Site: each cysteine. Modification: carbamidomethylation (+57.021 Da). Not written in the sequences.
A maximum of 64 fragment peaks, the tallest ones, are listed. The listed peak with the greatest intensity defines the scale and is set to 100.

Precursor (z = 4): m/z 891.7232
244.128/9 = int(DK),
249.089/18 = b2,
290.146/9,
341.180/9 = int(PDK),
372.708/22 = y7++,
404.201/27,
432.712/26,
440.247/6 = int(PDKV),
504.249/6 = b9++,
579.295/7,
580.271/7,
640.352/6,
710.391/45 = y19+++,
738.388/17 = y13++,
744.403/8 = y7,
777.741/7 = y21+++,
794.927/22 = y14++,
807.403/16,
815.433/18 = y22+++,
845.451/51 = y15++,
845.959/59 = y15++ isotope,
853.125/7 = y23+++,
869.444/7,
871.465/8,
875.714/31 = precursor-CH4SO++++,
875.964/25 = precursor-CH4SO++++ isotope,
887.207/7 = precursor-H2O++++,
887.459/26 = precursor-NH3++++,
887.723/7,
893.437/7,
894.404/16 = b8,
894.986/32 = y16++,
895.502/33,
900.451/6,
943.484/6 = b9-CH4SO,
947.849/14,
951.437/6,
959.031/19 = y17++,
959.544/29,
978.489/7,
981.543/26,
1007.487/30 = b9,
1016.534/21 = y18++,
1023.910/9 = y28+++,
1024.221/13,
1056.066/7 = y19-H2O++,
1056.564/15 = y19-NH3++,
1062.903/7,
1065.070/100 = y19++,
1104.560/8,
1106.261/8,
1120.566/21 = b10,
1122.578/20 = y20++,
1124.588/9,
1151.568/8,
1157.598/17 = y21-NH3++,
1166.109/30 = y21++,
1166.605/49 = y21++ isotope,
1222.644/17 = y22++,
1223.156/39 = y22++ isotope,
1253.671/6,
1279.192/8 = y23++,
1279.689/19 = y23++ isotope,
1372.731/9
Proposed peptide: M[Oxidation]TMDKTGLLLLSDPDKVTIGLLFWDGRGEGLR
Confidence: 0.80
Also possible: MTM[Oxidation]DKTGLLLLSDPDKVTIGLLFWDGRGEGLR [0.10]
Organism: Homo sapiens
Precursor neutral mass: 3562.864 Da

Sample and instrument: organism=Homo sapiens. Urine proteins processed on an MStern blot membrane plate, digested, analysed by LC-MS/MS on a Q Exactive with a 75 min gradient in DDA mode, 4 ul injection. Peptides were produced with trypsin as the protease. MS2 fragmentation method: HCD.